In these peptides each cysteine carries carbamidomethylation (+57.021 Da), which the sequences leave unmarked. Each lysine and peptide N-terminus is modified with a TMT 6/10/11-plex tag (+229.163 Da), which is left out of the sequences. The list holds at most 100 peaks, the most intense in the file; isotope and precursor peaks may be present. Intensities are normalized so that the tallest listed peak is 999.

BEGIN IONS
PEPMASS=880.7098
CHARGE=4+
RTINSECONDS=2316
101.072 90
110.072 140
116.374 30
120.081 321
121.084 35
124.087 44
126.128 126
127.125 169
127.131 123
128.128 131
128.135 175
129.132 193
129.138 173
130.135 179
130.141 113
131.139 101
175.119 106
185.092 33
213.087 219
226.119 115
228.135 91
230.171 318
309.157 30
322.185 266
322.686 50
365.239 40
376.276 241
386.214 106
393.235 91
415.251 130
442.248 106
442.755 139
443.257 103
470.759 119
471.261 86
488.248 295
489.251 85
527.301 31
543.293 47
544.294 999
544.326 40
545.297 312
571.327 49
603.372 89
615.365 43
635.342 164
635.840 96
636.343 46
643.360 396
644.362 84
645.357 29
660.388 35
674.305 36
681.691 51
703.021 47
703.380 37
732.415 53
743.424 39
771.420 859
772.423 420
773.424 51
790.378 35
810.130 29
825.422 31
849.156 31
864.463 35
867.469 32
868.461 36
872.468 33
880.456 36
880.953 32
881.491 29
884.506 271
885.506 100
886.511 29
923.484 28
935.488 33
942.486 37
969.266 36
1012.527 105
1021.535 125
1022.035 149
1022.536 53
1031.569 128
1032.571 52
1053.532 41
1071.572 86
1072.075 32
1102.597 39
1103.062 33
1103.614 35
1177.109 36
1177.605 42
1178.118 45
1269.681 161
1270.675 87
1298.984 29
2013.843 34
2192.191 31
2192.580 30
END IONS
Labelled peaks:
  175.119 y1 +R
  488.248 y4 +PSE
  674.305 y6 +GE
  1269.681 y9 +HTK
  635.342 y9++
  867.469 y13++
  1053.532 y16++ +PQM(ox)
  1103.062 y17++ +V
  415.251 b3 +GGA
  544.294 b4 +E
  643.360 b5 +V
  771.420 b6 +Q
  884.506 b7 +I
  1031.569 b8 +F
  1102.597 b9 +A
  1021.535 y16-CH4SO++
  615.365 a5
  743.424 a6
  864.463 precursor-CH4SO++++
  880.456 precursor++++
  185.092 int PS
  213.087 int PD
  226.119 int PQ
  228.135 int VQ
  544.326 int KGE
  101.072 Imm-Q
  110.072 Imm-H
  120.081 Imm-F
  230.171 whole tag
  126.128 reporter
  127.125 reporter
  127.131 reporter
  128.128 reporter
  128.135 reporter
  129.132 reporter
  129.138 reporter
  130.135 reporter
  130.141 reporter
  131.139 reporter
  121.084 Imm-F isotope
  489.251 y4 isotope
  545.297 b4 isotope
  635.840 y9++ isotope
  636.343 y9++ 2nd isotope
  644.362 b5 isotope
  772.423 b6 isotope
  773.424 b6 2nd isotope
  885.506 b7 isotope
  886.511 b7 2nd isotope
  1022.035 y16-CH4SO++ isotope
  1022.536 y16-CH4SO++ 2nd isotope
  1032.571 b8 isotope
  1270.675 y9 isotope
Top candidate: GGAEVQIFAPDVPQM(ox)HVIDHTKGEPSER selected as M+1, 0.85; GGAEVQIFAPDVP(ox)QMHVIDHTKGEPSER selected as M+1, 0.10
Positional isomers that this scan does not fully resolve.
Modifications: oxidation on M15
Chemical formula: C148[13C]8H246N40[15N]2O48S
Matched intensity: 75%
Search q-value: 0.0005
Order not fixed by the main ion series: G1-A3, P10-D11, P13-M15, H16-D19, H20-K22, G23-E24, P25-E27

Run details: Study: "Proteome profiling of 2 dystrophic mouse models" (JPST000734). The material is from Mus musculus. Sample details: strain: C57BL/6 background; material: tibialis anterior muscle; health: mixed: healthy and Duchenne muscular dystrophy models; time: 16 weeks of age; multiplexed genotypes: wild type, mdx, mdx52 (3 mice each); fraction: IEF fraction 71. Protein cleavage by trypsin. Note that the data were acquired on Q Exactive with HCD fragmentation.